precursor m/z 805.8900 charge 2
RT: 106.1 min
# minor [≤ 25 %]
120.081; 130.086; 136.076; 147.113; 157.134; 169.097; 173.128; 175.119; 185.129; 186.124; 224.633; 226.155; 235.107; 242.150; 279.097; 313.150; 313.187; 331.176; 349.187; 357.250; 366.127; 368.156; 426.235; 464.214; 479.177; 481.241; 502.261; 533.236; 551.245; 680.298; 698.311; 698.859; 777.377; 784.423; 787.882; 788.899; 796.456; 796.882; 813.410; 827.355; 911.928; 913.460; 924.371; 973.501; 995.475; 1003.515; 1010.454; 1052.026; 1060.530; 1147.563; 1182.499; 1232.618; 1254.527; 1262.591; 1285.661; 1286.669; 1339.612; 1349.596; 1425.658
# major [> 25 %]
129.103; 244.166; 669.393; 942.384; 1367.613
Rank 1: GKYDSFEDPSGAIPK
Match confidence: high
Chemical formula: C72H107N17O25 | Precursor error: +1.9 ppm | Backbone bonds with an ion: 11 of 14 | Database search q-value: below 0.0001 | Protein match: Uncharacterized protein, isoform C (CG1295, M9MRV7) | Residues: 2145-2159 | Neutral mass: 1609.765 Da | Order taken from the database: P9-A12
Fragment ions:
immonium F: 120.081
y1-H2O: 129.103
y1-NH3: 130.086
immonium Y: 136.076
y1: 147.113
AI-CO internal: 157.134
b2-NH3: 169.097
AI internal: 185.129
b2: 186.124
y2-H2O: 226.155
SF internal: 235.107
GAI internal: 242.150
y2: 244.166
YD internal: 279.097
PSGA internal: 313.150
b3-H2O: 331.176
b3: 349.187
y3: 357.250
YDS internal: 366.127
PSGAI internal: 426.235
b4: 464.214
DSFE internal: 479.177
b5-H2O: 533.236
b5: 551.245
y7: 669.393
b6-H2O: 680.298
b6: 698.311
y14++: 777.377
y8: 784.423
precursor-H2O++: 796.882
b7: 827.355
y9: 913.460
b8-H2O: 924.371
b8: 942.384
y10: 1060.530
y11: 1147.563
b12: 1254.527
y12: 1262.591
a13: 1339.612
b13-H2O: 1349.596
b13: 1367.613
y13: 1425.658

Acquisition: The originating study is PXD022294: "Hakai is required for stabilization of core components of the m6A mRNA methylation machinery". The sample was sourced from Drosophila melanogaster. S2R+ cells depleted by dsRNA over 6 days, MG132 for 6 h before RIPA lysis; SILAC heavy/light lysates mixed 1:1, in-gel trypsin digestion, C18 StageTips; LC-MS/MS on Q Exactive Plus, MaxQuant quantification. Sample details: strain: S2R+; material: cells; genotype: control knockdown (lacZ dsRNA). Proteins were subjected to digestion with trypsin. The spectra come from Q Exactive Plus, and fragmentation was by HCD.